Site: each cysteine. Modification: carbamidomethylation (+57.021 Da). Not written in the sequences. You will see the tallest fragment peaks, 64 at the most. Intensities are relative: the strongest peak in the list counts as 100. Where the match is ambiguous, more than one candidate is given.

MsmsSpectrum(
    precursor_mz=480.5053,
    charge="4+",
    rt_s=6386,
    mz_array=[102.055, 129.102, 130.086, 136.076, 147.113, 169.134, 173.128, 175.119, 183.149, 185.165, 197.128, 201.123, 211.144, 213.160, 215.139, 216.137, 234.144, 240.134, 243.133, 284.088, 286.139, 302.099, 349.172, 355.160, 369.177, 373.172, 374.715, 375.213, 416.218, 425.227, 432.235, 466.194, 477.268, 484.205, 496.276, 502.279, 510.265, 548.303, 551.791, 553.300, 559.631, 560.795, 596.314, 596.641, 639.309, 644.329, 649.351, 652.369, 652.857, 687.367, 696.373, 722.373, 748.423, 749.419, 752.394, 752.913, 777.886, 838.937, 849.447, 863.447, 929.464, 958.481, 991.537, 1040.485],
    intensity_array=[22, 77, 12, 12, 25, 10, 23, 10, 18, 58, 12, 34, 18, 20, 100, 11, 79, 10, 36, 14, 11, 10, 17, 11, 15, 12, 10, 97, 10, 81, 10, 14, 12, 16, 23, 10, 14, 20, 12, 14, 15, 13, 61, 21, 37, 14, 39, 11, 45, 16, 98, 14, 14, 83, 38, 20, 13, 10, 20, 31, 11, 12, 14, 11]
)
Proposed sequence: LEGDLSLAEKDVTAKDSK, 99%
Intensity explained: 57% | Bonds covered: 15 of 17 | Protein match: Protein AHNAK2 (AHNAK2, Q8IVF2) | Taxon: Homo sapiens | Precursor neutral mass: 1917.992 Da
Fragment ions:
- E immonium, 102.055
- y_1-H2O, 129.102
- y_1-NH3, 130.086
- y_1, 147.113
- int LS-CO, 173.128
- int LS, 201.123
- a_2, 215.139
- y_2-H2O, 216.137
- y_2, 234.144
- b_2, 243.133
- int EGD-H2O, 284.088
- int GDL, 286.139
- int EGD, 302.099
- y_3, 349.172
- int EKD-H2O, 355.160
- int EKD, 373.172
- y_7^2, 374.715
- y_4, 477.268
- y_9^2, 496.276
- y_14^3, 502.279
- y_5, 548.303
- y_10-H2O^2, 551.791
- y_16^3, 559.631
- y_10^2, 560.795
- y_11^2, 596.314
- y_6, 649.351
- y_12^2, 652.857
- y_13-H2O^2, 687.367
- y_13^2, 696.373
- y_7, 748.423
- y_14^2, 752.913
- y_16^2, 838.937
- y_8, 863.447
- y_9, 991.537

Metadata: The origin of the sample is Homo sapiens. Conditions of this sample: strain: HCC1143; material: cells; extract: HLA class I bound peptides (immunoprecipitation); method: Q Exactive. Precursor fragmentation: HCD.